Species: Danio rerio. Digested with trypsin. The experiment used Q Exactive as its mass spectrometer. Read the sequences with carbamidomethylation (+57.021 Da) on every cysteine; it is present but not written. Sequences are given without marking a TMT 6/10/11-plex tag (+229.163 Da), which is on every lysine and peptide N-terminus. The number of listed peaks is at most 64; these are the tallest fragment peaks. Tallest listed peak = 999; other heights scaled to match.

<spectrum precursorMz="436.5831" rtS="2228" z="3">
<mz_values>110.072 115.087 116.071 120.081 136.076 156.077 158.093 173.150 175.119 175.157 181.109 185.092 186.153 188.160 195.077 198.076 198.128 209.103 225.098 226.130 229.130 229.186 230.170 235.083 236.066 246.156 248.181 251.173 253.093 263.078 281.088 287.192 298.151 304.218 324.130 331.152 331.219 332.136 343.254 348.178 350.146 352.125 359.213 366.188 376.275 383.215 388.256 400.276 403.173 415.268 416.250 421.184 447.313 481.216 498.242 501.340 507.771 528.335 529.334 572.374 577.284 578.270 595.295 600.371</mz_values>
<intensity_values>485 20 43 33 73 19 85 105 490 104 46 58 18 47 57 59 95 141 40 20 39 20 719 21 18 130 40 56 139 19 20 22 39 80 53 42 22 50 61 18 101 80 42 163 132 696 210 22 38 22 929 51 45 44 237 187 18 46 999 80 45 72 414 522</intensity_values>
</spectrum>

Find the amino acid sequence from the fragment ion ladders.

The precursor appears at m/z 436.5831 with charge 3+; its neutral mass is 1306.727 Da.

y series from the C-terminal end, starting value H2O + H+ (19.018):
y1 175.119: +156.101 = R
y2 246.156: +71.037 = A
y3 383.215: +137.059 = H
y4 498.242: +115.027 = D
y5 595.295: +97.053 = P
Final y -> MH+: 712.44 = residues not identified by this step

b series, N-terminal residue first, counted from a proton (1.007):
b1 416.250: +415.243 = W with the terminal +229.16
b2 529.334: +113.084 = L/I
b3 600.371: +71.037 = A

From b 600.371, y 595.295 and the neutral mass: 113.08 = L/I

The matching sequence is WLAIPDHAR, which has a calculated mass of 1306.735 Da. The masses do not tell L from I, so that choice is not read from the ladders.

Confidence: 99%
Fragment annotation:
y1 175.12
y2 246.16
y3 383.22
y4 498.24
y5 595.30
y5^2 298.15
b1 416.25
b2 529.33
b3 600.37
y1-NH3 158.09
y2-NH3 229.13
y3-NH3 366.19
y4-NH3 481.22
y5-H2O 577.28
y5-NH3 578.27
a1 388.26
a2 501.34
a3 572.37
int HA-CO 181.11
int HA 209.10
int DH-CO 225.10
int DH 253.09
int DHA 324.13
int PDH 350.15
int PDHA 421.18
Imm-H 110.07
tag ion 230.17